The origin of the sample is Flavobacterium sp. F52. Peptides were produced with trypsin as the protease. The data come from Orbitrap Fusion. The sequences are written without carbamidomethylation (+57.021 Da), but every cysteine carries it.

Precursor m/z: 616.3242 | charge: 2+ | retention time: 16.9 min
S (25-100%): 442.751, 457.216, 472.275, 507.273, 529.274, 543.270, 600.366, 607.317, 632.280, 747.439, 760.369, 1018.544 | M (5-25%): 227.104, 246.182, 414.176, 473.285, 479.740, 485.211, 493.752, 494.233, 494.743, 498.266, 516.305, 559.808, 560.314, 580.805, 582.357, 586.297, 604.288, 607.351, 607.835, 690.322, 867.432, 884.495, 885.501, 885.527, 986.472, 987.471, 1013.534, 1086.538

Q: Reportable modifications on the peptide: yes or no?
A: Negative.

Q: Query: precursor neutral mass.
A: 1230.634 Da [(m/z − 1.00728) × 2].

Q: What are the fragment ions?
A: 246.182 y2 +VK, 472.275 y4 +PE, 600.366 y5 +K, 747.439 y6 +F, 884.495 y7 +H, 442.751 y7++, 1013.534 y8 +E, 507.273 y8++, 580.805 y9++ +F, 485.211 b4, 632.280 b5 +F, 760.369 b6 +K, 986.472 b8 +PE, 543.270 b9++ +V, 582.357 y5-H2O, 498.266 y8-H2O++, 457.216 a4, 604.288 a5, 607.317 parent-H2O++, 414.176 internal FEH, 987.471 b8 iso1

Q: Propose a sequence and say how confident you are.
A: AFEHFKPEVK
Estimated confidence: near certain

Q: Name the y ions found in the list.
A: y2, y4, y5, y6, y7, y8 and y9.